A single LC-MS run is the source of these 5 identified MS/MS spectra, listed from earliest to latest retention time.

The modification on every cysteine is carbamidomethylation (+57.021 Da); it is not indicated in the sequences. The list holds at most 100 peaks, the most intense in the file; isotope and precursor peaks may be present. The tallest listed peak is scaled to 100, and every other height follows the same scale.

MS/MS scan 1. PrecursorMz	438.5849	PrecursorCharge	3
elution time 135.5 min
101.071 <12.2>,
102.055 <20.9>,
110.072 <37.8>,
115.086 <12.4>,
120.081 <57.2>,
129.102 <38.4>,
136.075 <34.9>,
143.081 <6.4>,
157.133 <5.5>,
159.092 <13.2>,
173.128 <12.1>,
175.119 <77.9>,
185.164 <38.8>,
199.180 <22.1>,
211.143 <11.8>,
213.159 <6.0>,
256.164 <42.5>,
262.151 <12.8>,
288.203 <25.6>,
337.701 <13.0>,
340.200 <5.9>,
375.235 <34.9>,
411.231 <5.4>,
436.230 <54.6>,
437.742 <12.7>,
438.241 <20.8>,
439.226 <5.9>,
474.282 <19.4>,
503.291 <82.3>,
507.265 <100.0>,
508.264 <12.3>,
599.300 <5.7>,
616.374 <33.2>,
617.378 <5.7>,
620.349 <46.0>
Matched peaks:
175.12	y1 +R
262.15	y2 +S
375.24	y3 +L
503.29	y4 +Q
616.37	y5 +L
213.16	b2 +VI
599.30	b6
507.27	y9-NH3++
185.16	a2
101.07	Imm-Q
102.06	Imm-E
617.38	y5 M+1
First choice: VIAEGEVLQLSR
Probability: 99%
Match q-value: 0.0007; Order not fixed by the main ion series: V1-I2, A3-E6

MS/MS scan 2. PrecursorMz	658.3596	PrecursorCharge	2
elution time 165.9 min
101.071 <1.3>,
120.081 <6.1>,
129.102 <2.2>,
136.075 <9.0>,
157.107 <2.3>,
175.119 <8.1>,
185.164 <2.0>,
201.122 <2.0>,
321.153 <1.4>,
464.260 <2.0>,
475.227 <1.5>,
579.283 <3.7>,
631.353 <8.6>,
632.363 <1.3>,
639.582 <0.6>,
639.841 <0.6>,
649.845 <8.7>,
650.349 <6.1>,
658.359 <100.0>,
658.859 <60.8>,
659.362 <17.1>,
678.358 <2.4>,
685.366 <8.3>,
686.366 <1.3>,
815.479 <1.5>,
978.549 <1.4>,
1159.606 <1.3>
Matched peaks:
175.12	y1 +R
685.37	y5
1159.61	y9
631.35	b5
815.48	b7 +LA
978.55	b8 +Y
157.11	y1-H2O
321.15	y2-NH3
649.85	prec-NH3++
658.36	prec++
120.08	Imm-F
136.08	Imm-Y
650.35	prec-NH3++ M+1
658.86	prec++ M+1
659.36	prec++ M+2
686.37	y5 M+1
First choice: RFVLDLAYYR
Probability: 99%
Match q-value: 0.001; Order not fixed by the main ion series: F2-D5, L6-A7

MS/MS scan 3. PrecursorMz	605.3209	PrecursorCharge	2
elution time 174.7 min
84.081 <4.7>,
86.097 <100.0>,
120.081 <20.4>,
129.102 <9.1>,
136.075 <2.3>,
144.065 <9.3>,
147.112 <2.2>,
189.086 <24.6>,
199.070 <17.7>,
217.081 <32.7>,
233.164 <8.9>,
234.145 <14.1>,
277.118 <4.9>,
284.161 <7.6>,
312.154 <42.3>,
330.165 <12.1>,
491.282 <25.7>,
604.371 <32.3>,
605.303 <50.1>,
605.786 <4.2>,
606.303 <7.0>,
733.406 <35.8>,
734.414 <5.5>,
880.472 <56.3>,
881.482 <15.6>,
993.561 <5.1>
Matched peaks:
147.11	y1 +K
234.15	y2 +S
491.28	y5 +GSL
733.41	y7 +EI
880.47	y8 +F
993.56	y9 +L
217.08	b2 +DT
330.17	b3 +L
129.10	y1-H2O
199.07	b2-H2O
312.15	b3-H2O
189.09	a2
277.12	internal-FE
84.08	Imm-K-NH3
86.10	Imm-L/I
120.08	Imm-F
734.41	y7 M+1
881.48	y8 M+1
First choice: DTLFEIGSLSK
Probability: 95%
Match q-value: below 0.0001; Order not fixed by the main ion series: D1-T2, E5-I6, G7-L9

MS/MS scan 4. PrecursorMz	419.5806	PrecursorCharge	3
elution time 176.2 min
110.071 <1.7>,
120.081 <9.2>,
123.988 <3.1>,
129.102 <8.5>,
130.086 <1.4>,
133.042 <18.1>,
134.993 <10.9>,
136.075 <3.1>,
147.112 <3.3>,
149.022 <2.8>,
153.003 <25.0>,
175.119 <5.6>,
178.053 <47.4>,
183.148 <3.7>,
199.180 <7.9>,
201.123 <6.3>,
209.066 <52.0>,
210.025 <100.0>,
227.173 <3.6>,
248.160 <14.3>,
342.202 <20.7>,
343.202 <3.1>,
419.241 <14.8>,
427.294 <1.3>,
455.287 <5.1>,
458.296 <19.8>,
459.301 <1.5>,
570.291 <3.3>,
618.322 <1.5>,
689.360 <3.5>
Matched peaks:
147.11	y1 +K
248.16	y2 +T
458.30	y4 +PI
618.32	y5 +C
689.36	y6 +A
227.17	b2 +LL
342.20	b3 +D
455.29	b4 +I
129.10	y1-H2O
130.09	y1-NH3
199.18	a2
133.04	Imm-C(cam)
343.20	b3 M+1
459.30	y4 M+1
First choice: LLDILACPITK
Probability: 99%
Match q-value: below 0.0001; Order not fixed by the main ion series: P8-I9

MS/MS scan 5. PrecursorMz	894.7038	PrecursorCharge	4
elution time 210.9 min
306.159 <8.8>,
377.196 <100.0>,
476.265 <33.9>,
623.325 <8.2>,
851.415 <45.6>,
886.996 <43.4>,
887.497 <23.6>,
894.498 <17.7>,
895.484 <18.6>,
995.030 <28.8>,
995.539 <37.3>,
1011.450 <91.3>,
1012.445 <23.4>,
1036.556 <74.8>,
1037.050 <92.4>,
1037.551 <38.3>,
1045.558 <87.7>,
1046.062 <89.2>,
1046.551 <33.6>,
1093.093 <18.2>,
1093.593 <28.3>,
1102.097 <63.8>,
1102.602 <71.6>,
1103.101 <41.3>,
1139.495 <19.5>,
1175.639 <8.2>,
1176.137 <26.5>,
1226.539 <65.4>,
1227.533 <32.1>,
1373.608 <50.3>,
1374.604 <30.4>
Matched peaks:
306.16	y2 +MR
377.20	y3 +A
476.27	y4 +V
851.42	y7 +NNF
1011.45	y8 +C
1139.50	y9 +Q
1226.54	y10 +S
1373.61	y11 +F
887.00	b16++
995.03	b18++ +SE
1045.56	b19++ +T
1102.10	b20++ +I
1175.64	b21++ +F
1036.56	b19-H2O++
1093.09	b20-H2O++
1093.59	b20-NH3++
887.50	b16++ M+1
995.54	b18++ M+1
1012.45	y8 M+1
1037.05	b19-H2O++ M+1
1037.55	b19-H2O++ M+2
1046.06	b19++ M+1
1102.60	b20++ M+1
1103.10	b20++ M+2
1227.53	y10 M+1
1374.60	y11 M+1
First choice: KYGVTLLLSSQRPSEISETIFSQCNNFVAMR
Probability: 90%
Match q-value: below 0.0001; Order not fixed by the main ion series: K1-I16, S17-E18, N25-F27, M30-R31

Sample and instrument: The sample was obtained from Pseudomonas putida KT2440. Conditions of this sample: strain: PaW85 (KT2440 isogenic); material: whole cells; genotype: rluA deletion; medium: M9 glucose + casamino acids; time: mid-log phase. Cleavage enzyme: trypsin. Acquisition was done on LTQ Orbitrap XL.